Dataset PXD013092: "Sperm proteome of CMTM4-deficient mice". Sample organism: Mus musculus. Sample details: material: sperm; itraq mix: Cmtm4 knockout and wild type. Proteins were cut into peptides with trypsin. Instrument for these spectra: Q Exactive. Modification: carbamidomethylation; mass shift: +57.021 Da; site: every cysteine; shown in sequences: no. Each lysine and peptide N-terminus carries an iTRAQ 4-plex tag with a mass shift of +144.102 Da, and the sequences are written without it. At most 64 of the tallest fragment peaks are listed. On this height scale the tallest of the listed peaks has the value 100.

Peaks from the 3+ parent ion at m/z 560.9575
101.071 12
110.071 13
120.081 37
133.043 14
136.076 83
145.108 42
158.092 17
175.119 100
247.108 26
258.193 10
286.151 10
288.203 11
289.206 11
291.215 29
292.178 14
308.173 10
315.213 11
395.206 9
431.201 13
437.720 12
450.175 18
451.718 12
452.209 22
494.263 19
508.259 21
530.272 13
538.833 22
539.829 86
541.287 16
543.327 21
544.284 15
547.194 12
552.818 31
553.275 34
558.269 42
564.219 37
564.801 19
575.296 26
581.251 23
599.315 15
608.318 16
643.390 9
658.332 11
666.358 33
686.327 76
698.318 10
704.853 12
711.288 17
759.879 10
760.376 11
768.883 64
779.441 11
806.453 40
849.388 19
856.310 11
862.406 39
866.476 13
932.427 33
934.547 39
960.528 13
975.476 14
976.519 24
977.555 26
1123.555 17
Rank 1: QERPCSLLSYQR
Match probability: 0.99
Lower-ranked matches: -
Share of listed intensity explained: 32%
Source protein: Calicin (Ccin, Q8CDE2)
Location: 262-273
Order taken from the database: E2-R3, P4-C5, Y10-Q11
Peaks accounted for:
175.119: y1
136.076: immonium Y
145.108: intact tag
553.275: y4
666.358: y5
508.259: b7++
564.801: b8++
1123.555: y9
158.092: y1-NH3
541.287: b3-NH3
608.318: b9++
599.315: b9-H2O++
133.043: immonium C(cam)
866.476: y7
101.071: immonium Q
451.718: b6++
704.853: y11++
779.441: y6
286.151: y2-NH3